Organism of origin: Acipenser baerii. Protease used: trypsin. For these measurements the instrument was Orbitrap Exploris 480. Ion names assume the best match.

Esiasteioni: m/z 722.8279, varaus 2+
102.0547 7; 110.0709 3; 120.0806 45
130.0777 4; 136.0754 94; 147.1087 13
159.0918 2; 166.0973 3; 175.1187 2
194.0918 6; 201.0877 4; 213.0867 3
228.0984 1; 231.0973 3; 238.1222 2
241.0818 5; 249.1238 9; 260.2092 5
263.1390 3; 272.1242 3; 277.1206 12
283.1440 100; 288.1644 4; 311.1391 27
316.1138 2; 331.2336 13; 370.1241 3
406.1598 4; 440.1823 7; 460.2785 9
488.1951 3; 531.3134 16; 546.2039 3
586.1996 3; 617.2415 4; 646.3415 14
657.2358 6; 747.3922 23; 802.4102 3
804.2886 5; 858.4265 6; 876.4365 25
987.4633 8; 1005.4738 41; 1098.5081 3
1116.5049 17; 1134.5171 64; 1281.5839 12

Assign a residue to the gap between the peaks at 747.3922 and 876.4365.
Here the gap is 129.0443, a match for glutamate (E) with its residue mass of 129.0426.

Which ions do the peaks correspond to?
331.2336 y3; 460.2785 y4; 531.3134 y5; 646.3415 y6; 747.3922 y7; 876.4365 y8; 1005.4738 y9; 1134.5171 y10; 1281.5839 y11; 311.1391 b2; 440.1823 b3; 858.4265 y8-H2O; 987.4633 y9-H2O; 1116.5049 y10-H2O; 283.1440 a2; 201.0877 internal-AE; 213.0867 internal-ET-H2O; 231.0973 internal-ET; 249.1238 internal-FE-CO; 272.1242 internal-AEA; 277.1206 internal-FE; 316.1138 internal-DAE; 406.1598 internal-FEE; 102.0547 E immonium; 120.0806 F immonium; 136.0754 Y immonium

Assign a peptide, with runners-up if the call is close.
YFEEETDAEALK (prob. 99%)

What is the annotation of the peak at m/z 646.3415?
Assignment for m/z 646.3415: y6, i.e. the last 6 residues (DAEALK), charge 1+.

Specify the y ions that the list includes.
y3, y4, y5, y6, y7, y8, y9, y10 and y11.

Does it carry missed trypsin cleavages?
Zero missed sites.

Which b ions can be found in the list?
b2 and b3.